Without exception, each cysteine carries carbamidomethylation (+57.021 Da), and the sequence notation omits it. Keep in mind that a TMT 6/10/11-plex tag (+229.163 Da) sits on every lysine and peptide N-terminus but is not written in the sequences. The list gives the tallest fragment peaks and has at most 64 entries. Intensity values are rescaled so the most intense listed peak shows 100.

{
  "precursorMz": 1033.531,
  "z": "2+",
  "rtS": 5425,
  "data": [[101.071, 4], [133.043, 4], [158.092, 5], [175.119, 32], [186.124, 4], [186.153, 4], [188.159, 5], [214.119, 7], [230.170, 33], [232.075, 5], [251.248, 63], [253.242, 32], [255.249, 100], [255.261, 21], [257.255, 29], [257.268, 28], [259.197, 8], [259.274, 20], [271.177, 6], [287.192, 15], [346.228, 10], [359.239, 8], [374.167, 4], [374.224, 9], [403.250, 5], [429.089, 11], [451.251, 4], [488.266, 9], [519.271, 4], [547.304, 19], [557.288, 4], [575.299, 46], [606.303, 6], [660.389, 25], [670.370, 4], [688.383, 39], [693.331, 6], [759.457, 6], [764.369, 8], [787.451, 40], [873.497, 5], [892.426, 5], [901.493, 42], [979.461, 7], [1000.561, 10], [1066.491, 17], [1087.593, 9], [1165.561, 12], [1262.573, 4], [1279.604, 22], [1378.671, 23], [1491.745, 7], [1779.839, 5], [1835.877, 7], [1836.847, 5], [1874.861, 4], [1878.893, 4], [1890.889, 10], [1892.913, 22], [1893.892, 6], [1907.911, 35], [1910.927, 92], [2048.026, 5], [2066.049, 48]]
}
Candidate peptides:
  GSGGSIVNVSSQASSCALR - 99%
Modifications: only the fixed ones
Chemical formula: C80[13C]4H145N26[15N]O31S
Monoisotopic mass: 2065.0425 Da
Matched intensity: 52%
Source protein: Dicarbonyl/L-xylulose reductase (A0A3Q2CP59)
Observed mass: 2065.047 Da
Interpreted peaks: 2066.049 precursor, 575.299 b5, 901.493 b8, 787.451 b7, 688.383 b6, 230.170 intact tag, 175.119 y1, 660.389 a6, 1378.671 y13, 1279.604 y12, 547.304 a5, 1066.491 y10, 287.192 b1, 1165.561 y11, 346.228 a2, 1000.561 b9, 1087.593 b10, 374.224 b2, 488.266 b4, 764.369 y7, 259.197 a1, 359.239 y3, 1491.745 y14, 979.461 y9, 606.303 y5, 271.177 y2-NH3, 759.457 a7, 693.331 y6, 892.426 y8, 873.497 a8, 158.092 y1-NH3, 403.250 a3, 519.271 y4, 670.370 b6-H2O, 1262.573 y12-NH3, 101.071 immonium Q, 374.167 int(SSQA), 133.043 immonium C(cam), 557.288 b5-H2O

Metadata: Sample organism: Cyprinodon variegatus. The sample: run type: fraction series; material: liver; sex: male; TMT mix: 5 ethinyl estradiol 100 ng/L pools and 5 solvent control (DMSO) pools; time: 7 days exposure. Proteins were digested with trypsin. Acquired on LTQ Orbitrap Elite.